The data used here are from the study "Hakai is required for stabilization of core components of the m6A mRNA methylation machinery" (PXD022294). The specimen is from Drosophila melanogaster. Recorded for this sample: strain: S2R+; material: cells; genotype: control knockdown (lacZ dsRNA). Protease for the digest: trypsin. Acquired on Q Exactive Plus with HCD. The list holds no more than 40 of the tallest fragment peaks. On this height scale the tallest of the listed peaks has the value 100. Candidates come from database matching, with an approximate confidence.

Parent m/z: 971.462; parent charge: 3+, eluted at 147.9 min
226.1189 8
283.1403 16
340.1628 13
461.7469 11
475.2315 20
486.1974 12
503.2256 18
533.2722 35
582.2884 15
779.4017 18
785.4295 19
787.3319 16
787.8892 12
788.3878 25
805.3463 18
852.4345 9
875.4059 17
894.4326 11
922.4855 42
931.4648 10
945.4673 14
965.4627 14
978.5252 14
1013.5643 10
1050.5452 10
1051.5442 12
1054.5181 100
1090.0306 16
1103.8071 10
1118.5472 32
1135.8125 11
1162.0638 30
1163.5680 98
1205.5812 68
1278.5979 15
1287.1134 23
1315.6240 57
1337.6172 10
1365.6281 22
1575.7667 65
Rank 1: GPQGYSSGAPGSYKPISDPTADFLESQR
ID confidence: near certain, 99%
Modifications: none; Formula: C127H190N34O45; Monoisotopic mass: 2911.3624 Da; Explained intensity: 82%; Backbone bonds with an ion: 15 of 27; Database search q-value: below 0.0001; Protein match: Protein 4.1 homolog (cora, Q9V8R9); Protein positions: 691-718; Precursor neutral mass: 2911.364 Da
Explained peaks:
226.1189 8 int. PQ
283.1403 16 b3
340.1628 13 b4
461.7469 11 ?
475.2315 20 a5
486.1974 12 b5-NH3
503.2256 18 b5
533.2722 35 int. PGSYK
582.2884 15 y10++
779.4017 18 y6
785.4295 19 ?
787.3319 16 b9-H2O
787.8892 12 ?
788.3878 25 y14++
805.3463 18 b9
852.4345 9 y15++
875.4059 17 b18++
894.4326 11 y7
922.4855 42 ?
931.4648 10 ?
945.4673 14 ?
965.4627 14 y8
978.5252 14 ?
1013.5643 10 ?
1050.5452 10 ?
1051.5442 12 ?
1054.5181 100 y19++
1090.0306 16 y20++
1103.8071 10 ?
1118.5472 32 y21++
1135.8125 11 ?
1162.0638 30 y22++
1163.5680 98 y10
1205.5812 68 y23++
1278.5979 15 y11
1287.1134 23 y24++
1315.6240 57 y25++
1337.6172 10 b14
1365.6281 22 y12
1575.7667 65 y14